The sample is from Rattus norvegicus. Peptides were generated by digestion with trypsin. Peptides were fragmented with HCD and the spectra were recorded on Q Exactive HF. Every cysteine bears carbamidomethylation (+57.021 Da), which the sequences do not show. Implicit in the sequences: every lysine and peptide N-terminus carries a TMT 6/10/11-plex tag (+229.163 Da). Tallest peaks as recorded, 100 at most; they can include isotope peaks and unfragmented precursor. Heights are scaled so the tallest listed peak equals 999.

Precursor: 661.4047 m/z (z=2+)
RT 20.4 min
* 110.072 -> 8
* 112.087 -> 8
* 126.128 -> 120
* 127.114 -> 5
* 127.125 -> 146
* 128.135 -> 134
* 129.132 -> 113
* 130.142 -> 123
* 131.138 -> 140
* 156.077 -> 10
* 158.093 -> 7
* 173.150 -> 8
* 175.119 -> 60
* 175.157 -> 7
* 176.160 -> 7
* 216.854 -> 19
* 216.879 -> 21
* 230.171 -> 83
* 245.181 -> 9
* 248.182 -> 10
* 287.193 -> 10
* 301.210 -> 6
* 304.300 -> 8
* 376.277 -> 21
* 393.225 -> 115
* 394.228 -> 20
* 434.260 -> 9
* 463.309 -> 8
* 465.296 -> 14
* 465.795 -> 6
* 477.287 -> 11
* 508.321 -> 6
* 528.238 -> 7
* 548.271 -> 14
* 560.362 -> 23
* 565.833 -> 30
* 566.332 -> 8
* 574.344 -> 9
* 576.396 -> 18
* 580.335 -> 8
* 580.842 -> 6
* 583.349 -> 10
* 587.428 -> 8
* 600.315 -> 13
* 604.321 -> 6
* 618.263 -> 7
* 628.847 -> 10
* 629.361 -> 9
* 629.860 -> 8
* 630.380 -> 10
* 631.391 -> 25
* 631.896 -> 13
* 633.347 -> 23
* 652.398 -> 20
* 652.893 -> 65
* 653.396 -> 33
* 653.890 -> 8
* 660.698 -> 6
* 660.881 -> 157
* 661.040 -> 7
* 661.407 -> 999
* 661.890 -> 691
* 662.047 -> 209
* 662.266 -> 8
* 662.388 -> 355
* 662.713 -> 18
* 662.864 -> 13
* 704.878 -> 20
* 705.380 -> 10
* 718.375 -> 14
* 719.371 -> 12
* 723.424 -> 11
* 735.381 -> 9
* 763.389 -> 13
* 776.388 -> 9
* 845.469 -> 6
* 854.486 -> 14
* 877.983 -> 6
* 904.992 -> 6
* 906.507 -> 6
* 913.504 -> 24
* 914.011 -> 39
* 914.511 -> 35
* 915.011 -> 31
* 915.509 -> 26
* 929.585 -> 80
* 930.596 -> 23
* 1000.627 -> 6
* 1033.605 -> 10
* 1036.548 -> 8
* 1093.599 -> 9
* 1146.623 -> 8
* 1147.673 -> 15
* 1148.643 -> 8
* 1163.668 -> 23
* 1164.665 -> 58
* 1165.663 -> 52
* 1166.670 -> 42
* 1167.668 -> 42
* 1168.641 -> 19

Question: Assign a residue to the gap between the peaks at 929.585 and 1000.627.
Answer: The peaks are 71.042 apart, matching alanine (A) with residue mass 71.037.

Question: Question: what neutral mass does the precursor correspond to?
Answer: In daltons, 1320.795, from (m/z − 1.00728) × 2.

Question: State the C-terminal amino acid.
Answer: R = arginine.

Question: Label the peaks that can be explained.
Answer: 175.119 = y1 +R | 393.225 = y3 +AF | 735.381 = y6 +QVD | 587.428 = b1 +K | 929.585 = b4 +QVD | 465.296 = b4++ | 1000.627 = b5 +A | 1147.673 = b6 +F | 574.344 = b6++ | 158.093 = y1-NH3 | 565.833 = b6-NH3++ | 652.398 = p-H2O++ | 652.893 = p-NH3++ | 661.407 = p++ | 112.087 = imm R-NH3 | 230.171 = intact tag | 126.128 = reporter ion | 127.125 = reporter ion | 128.135 = reporter ion | 129.132 = reporter ion | 130.142 = reporter ion | 131.138 = reporter ion | 394.228 = y3 isotope | 465.795 = b4++ isotope | 566.332 = b6-NH3++ isotope | 653.396 = p-NH3++ isotope | 930.596 = b4 isotope

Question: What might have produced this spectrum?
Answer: KQVDAFR - good

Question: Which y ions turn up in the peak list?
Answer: y1, y3 and y6.

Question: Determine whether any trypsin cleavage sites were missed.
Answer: It contains 1, located after K1.

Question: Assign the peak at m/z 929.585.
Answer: At m/z 929.585: b4, corresponding to the first 4 residues (KQVD), charge 1+.